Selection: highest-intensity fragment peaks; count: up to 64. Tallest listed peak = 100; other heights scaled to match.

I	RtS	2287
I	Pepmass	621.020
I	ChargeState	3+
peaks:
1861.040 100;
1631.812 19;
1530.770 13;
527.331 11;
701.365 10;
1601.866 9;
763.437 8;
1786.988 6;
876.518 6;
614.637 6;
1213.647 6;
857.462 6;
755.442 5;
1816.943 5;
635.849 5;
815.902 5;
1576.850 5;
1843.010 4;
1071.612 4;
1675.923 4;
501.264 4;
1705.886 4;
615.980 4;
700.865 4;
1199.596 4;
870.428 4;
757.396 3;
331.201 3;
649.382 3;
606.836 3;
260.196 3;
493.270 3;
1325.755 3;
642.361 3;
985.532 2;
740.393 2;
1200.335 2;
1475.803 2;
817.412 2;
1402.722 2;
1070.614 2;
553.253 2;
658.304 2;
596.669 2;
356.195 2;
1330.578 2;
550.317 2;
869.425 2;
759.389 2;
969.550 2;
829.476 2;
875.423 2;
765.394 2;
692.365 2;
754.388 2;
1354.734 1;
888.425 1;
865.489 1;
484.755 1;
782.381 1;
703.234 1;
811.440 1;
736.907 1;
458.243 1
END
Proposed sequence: K[Carbamidomethyl]VTDKEVQINIFEIK
Match confidence: medium
Also possible: [Carbamidomethyl]-KVTDKEVQINIFEIK (very low)
Organism: Flavobacterium johnsoniae
Ions assigned (best match): 260.196 -> y2; 356.195 -> int. QIN; 484.755 -> b8-17^2; 493.270 -> b8^2; 501.264 -> b4; 606.836 -> b10^2; 649.382 -> y5; 736.907 -> b12^2; 740.393 -> b6-18; 763.437 -> y6; 829.476 -> y14-18^2; 857.462 -> b7; 876.518 -> y7; 985.532 -> b8; 1325.755 -> b11; 1475.803 -> y12; 1576.850 -> y13; 1601.866 -> b13; 1675.923 -> y14; 1861.040 -> precursor

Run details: Taxonomy: Flavobacterium johnsoniae. Enzyme used for proteolysis: trypsin. Acquisition instrument: timsTOF Pro.